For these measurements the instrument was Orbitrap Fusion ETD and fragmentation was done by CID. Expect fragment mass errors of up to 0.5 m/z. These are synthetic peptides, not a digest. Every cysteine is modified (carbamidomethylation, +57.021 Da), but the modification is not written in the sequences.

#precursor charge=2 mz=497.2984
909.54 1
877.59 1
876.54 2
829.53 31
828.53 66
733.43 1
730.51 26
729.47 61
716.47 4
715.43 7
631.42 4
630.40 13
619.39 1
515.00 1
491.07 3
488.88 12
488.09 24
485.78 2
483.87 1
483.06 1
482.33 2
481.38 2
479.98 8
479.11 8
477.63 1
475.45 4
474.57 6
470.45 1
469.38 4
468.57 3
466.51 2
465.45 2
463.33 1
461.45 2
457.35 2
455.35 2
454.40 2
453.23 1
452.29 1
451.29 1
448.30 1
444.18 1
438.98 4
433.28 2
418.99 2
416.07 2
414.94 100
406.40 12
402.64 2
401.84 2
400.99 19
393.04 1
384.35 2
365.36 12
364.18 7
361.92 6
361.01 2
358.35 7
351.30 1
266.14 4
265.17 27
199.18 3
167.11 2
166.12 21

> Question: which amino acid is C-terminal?
Residue: phenylalanine (F).

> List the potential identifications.
- IRNFVVVF (almost certain, 99%)

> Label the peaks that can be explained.
y1 at 166.12 | y2 at 265.17 | y3 at 364.18 | b6²⁺ at 365.36 | b3 at 384.35 | b7²⁺ at 414.94 | parent-H2O²⁺ at 488.09 | b5 at 630.40 | b5+i at 631.42 | b6 at 729.47 | b6+i at 730.51 | b7 at 828.53 | b7+i at 829.53

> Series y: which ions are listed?
y1, y2 and y3.